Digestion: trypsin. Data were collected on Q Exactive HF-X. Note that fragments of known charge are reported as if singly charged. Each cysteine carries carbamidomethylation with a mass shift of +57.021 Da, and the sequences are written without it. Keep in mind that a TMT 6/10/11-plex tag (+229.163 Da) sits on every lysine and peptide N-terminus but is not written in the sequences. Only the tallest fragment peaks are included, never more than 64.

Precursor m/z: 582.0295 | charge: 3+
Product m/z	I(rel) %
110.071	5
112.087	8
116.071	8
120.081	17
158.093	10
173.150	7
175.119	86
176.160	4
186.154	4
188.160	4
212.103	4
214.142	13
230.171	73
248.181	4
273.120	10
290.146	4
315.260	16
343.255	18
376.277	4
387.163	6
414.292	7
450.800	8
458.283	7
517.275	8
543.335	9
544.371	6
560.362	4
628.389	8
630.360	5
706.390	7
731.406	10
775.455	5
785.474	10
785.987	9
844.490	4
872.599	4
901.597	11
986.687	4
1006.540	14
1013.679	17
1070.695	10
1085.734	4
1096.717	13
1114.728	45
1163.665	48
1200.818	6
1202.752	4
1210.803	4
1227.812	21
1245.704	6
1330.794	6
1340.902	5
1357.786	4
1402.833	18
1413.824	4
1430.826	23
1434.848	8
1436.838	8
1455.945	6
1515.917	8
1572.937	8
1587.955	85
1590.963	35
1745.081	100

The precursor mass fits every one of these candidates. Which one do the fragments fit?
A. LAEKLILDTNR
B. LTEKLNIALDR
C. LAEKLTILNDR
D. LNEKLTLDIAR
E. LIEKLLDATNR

LAEKLTILNDR, listed as C.

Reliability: near certain, 99%
Matched peaks: 175.119 y1; 290.146 y2; 517.275 y4; 630.360 y5; 731.406 y6; 844.490 y7; 1330.794 y9; 343.255 b1; 414.292 b2; 543.335 b3; 450.800 b4++; 1013.679 b5; 1114.728 b6; 1227.812 b7; 1340.902 b8; 158.093 y1-NH3; 273.120 y2-NH3; 387.163 y3-NH3; 1096.717 b6-H2O; 315.260 a1; 112.087 imm. R-NH3; 230.171 whole tag